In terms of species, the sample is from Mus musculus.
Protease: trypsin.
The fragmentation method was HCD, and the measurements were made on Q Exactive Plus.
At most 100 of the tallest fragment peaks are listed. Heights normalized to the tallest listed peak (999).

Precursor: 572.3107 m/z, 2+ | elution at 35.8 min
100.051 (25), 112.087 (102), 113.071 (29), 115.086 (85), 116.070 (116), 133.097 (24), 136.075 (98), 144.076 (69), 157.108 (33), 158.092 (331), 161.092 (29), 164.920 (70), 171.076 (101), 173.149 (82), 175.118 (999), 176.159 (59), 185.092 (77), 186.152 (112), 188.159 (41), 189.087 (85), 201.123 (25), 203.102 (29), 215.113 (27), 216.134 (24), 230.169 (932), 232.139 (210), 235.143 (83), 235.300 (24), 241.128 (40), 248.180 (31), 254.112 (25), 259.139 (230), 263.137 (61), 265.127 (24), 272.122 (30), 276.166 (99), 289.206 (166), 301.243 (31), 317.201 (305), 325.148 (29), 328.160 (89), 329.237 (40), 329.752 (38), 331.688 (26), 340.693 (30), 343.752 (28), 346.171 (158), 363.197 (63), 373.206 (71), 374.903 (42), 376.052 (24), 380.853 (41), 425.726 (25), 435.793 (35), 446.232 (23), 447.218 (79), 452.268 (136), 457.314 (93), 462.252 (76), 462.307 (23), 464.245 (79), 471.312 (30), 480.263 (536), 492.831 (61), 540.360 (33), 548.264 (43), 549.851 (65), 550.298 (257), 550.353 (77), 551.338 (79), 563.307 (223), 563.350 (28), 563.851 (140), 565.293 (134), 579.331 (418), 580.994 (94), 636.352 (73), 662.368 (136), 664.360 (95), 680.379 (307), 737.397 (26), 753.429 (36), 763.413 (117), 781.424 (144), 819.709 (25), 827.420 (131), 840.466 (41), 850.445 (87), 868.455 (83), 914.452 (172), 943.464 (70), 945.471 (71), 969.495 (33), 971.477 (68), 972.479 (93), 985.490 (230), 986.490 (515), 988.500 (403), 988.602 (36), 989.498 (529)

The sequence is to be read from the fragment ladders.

A precursor at m/z 572.3107 with charge 2+ means a neutral mass of 1142.607 Da.

Take water plus a proton (19.018) as the start and read the y series from the C-terminus:
y1 175.118: +156.100 = R
y2 276.166: +101.048 = T
y3 363.197: +87.031 = S
y4 464.245: +101.048 = T
y5 565.293: +101.048 = T
y6 664.360: +99.067 = V
y7 827.420: +163.060 = Y
Beyond the last y ion, up to the whole peptide (MH+): 316.19 = S with the terminal +229.16

Start at 1.007 (a proton) and follow the b series from the N-terminus:
b1 317.201: +316.194 = S with the terminal +229.16
b2 480.263: +163.062 = Y
b3 579.331: +99.068 = V
b4 680.379: +101.048 = T
b5 781.424: +101.045 = T
b6 868.455: +87.031 = S
b7 969.495: +101.040 = T
The whole peptide (MH+ - H2O) lies 156.11 above the last b ion, matching R

The peptide that matches is (tmt)-SYVTTSTR, with a calculated mass of 1142.613 Da.

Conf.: almost certain, 99%
Peak identities:
112.09 imm(R-NH3)
136.08 imm(Y)
157.11 y1-H2O
158.09 y1-NH3
161.09 int(TS-CO)
171.08 int(TS-H2O)
175.12 y1
185.09 int(TT-H2O)
189.09 int(TS)
201.12 int(VT)
203.10 int(TT)
230.17 tag ion
235.14 int(YV-CO)
259.14 y2-NH3
263.14 int(YV)
276.17 y2
289.21 a1
317.20 b1
346.17 y3-NH3
363.20 y3
446.23 y4-H2O
447.22 y4-NH3
452.27 a2
462.25 b2-H2O
464.25 y4
480.26 b2
548.26 y5-NH3
551.34 a3
563.31 precursor-H2O²⁺
565.29 y5
579.33 b3
662.37 b4-H2O
664.36 y6
680.38 b4
753.43 a5
763.41 b5-H2O
781.42 b5
827.42 y7
840.47 a6
850.45 b6-H2O
868.46 b6
969.50 b7